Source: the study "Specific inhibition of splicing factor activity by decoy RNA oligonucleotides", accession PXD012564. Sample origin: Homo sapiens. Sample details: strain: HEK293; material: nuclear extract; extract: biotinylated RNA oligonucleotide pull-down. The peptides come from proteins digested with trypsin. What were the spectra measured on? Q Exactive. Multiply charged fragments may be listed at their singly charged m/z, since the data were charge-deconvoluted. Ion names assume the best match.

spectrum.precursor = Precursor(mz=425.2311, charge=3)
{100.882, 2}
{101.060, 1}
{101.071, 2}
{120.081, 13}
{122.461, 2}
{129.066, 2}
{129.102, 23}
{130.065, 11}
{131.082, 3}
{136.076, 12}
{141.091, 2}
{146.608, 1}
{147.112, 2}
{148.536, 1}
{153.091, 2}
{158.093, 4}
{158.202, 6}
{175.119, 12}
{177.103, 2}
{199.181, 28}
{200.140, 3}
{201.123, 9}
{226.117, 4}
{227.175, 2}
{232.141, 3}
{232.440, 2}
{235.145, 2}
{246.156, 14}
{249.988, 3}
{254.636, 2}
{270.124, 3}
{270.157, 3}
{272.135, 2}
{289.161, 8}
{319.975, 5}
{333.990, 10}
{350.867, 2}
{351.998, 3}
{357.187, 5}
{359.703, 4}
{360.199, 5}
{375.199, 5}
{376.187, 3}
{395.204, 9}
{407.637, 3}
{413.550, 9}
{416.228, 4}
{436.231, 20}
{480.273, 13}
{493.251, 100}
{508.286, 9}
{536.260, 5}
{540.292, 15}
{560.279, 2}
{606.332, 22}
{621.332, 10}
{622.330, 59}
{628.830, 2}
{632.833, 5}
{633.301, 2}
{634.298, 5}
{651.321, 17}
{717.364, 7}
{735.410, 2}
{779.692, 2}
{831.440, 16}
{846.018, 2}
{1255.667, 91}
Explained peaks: 175.119 y1 +R, 289.161 y2 +N, 436.231 y3 +F, 493.251 y4 +G, 606.332 y5 +L, 831.440 y7 +PQ, 416.228 y7++, 480.273 y8++ +K, 540.292 b4, 158.093 y1-NH3, 272.135 y2-NH3, 717.364 y6-NH3, 651.321 b5-NH3, 101.071 a1, 120.081 F immonium
Rank 1: QWKPQLGFNR
ID confidence: 99%
Close rivals: none in contention
PTMs: none; Monoisotopic mass: 1272.6727 Da; Mass error: -1.0 ppm; Matched intensity: 38%; Protein's organism: Homo sapiens; Precursor neutral mass: 1272.671 Da